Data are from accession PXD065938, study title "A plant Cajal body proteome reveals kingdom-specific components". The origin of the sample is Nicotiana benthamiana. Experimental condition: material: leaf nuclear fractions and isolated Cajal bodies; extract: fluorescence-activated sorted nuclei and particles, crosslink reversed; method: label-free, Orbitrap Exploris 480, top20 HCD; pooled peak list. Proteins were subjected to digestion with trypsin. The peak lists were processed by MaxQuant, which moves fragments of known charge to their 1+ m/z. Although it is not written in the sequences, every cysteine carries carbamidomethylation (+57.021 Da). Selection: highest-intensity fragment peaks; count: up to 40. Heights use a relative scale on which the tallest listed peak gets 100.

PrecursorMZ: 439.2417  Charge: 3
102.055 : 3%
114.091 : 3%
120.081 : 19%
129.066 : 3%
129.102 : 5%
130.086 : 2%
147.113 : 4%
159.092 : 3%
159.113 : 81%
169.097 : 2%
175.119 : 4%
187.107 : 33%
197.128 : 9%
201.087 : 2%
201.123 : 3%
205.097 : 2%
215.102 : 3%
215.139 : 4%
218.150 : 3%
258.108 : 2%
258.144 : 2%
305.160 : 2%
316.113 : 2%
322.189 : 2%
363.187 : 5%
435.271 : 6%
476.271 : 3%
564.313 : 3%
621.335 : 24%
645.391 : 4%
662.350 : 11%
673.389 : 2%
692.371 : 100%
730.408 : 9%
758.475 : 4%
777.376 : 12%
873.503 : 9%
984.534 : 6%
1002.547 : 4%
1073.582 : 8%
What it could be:
- ELAEDIEQLKK | very likely, 90%
Elemental formula: C57H98N14O21
Monoisotopic mass: 1314.7031 Da
Precursor error: +0.1 ppm
Share of listed intensity explained: 13%
Bond coverage: 6 of 10
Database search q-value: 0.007
Neutral mass: 1314.703 Da
Annotated peaks: 147.11 y1 +K | 645.39 y5 | 758.48 y6 +I | 873.50 y7 +D | 1002.55 y8 +E | 1073.58 y9 +A | 129.10 y1-H2O | 130.09 y1-NH3 | 984.53 y8-H2O | 102.06 a1 | 215.14 a2